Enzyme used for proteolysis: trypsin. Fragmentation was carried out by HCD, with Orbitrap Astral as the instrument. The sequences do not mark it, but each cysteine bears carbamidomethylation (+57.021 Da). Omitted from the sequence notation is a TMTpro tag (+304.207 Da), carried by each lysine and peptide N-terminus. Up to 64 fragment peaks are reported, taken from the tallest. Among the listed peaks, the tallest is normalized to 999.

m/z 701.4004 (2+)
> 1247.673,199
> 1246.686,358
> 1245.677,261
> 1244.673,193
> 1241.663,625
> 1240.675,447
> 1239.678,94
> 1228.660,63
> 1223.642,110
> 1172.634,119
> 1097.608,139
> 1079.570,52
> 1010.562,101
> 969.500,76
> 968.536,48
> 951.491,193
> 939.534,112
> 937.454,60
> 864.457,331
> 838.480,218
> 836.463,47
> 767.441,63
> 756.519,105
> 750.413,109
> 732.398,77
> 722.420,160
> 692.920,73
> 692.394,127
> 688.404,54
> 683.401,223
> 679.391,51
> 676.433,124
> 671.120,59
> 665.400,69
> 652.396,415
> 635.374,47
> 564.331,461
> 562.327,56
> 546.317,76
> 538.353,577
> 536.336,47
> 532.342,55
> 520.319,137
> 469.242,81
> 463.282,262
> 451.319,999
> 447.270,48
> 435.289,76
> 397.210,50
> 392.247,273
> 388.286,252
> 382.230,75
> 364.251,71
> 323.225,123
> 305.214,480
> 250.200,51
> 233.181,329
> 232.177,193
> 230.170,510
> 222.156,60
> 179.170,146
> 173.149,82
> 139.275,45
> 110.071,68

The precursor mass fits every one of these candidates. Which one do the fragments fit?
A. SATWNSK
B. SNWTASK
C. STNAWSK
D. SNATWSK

Candidate A. The b and y ions that match come to 12 for A, 6 for B, 6 for C and 6 for D.

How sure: 99%
Marked peaks: y1 at 451.319, y2 at 538.353, y3 at 652.396, y4 at 838.480, y5 at 939.534, y6 at 1010.562, b1 at 392.247, b2 at 463.282, b3 at 564.331, b4 at 750.413, b5 at 864.457, b6 at 951.491, y3-NH3 at 635.374, b3-H2O at 546.317, b4-H2O at 732.398, a1 at 364.251, a2 at 435.289, a3 at 536.336, a4 at 722.420, a5 at 836.463, prec-H2O++ at 692.394, cleaved tag at 305.214